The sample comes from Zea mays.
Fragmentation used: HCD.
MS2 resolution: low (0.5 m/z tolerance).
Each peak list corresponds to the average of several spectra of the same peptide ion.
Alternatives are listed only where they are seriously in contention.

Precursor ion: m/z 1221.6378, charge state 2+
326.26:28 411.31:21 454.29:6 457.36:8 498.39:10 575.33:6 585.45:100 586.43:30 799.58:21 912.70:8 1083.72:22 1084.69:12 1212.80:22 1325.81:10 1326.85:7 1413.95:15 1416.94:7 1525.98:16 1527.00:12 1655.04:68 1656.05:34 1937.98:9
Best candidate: EM(+15.99)DLPDSILSLEGNITLPLDLK
Posterior probability: 90%
Chemical formula: C107H180N24O38S
Intensity explained: 59%
Backbone bonds with an ion: 8 of 21
Assigned peaks:
y5	585.45
y5 13C	586.43
y11	1212.80
y10	1083.72
y7	799.58
y14	1525.98
y14 13C	1527.00
y10 13C	1084.69
y12	1325.81
b18-NH3	1937.98
y8	912.70
b13	1416.94
y12 13C	1326.85